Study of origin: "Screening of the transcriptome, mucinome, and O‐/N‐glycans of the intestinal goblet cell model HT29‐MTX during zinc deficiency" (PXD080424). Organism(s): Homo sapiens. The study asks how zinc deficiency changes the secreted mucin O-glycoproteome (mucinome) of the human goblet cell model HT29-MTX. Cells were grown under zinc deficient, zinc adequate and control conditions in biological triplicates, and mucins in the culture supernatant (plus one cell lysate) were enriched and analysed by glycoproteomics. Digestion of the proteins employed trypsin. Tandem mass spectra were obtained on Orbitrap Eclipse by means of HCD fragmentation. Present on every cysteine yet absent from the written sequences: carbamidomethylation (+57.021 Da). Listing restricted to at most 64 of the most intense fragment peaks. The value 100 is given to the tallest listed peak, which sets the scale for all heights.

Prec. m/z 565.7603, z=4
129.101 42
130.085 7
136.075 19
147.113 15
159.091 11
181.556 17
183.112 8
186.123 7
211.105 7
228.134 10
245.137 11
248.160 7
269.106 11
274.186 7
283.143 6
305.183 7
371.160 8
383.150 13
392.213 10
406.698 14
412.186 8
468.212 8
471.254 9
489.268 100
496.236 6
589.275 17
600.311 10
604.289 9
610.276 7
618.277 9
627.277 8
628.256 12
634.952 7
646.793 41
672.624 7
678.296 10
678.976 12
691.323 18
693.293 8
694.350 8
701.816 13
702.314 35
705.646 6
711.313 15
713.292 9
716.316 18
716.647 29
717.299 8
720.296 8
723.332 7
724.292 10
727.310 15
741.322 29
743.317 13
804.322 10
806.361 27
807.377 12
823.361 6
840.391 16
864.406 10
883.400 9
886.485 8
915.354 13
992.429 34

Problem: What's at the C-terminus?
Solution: Lysine, K.

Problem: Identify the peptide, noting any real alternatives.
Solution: LNMHMNVQN[+0.9840]GKWDSDPSGTK - confident, 98%

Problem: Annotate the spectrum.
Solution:
  129.101 y1-18
  130.085 y1-17
  147.113 y1
  159.091 imm(W)
  186.123 int. GK
  211.105 b2-17
  228.134 b2
  245.137 y5(2+)
  248.160 y2
  269.106 int. MH
  305.183 y3
  371.160 b6(2+)
  383.150 int. NMH
  392.213 y4
  412.186 b7-17(2+)
  471.254 y5-18
  489.268 y5
  496.236 b4
  589.275 y11(2+)
  604.289 y6
  627.277 b5
  646.793 y12(2+)
  678.296 y18(3+)
  691.323 y7
  701.816 y13-18(2+)
  702.314 y13-17(2+)
  716.316 y19(3+)
  716.647 y19(3+) M+1
  724.292 b6-17
  741.322 b6
  806.361 y8
  823.361 b7-17
  840.391 b7
  992.429 y9

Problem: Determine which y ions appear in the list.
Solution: y1, y2, y3, y4, y5, y6, y7, y8, y9, y11, y12, y18 and y19.

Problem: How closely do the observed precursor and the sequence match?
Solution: Calc. m/z 565.7585, error +3.2 ppm.

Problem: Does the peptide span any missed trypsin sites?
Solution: No cut occurred after K11, so the count is 1.

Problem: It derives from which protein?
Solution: Amyloid-beta precursor protein (APP, P05067), residues 41 to 60.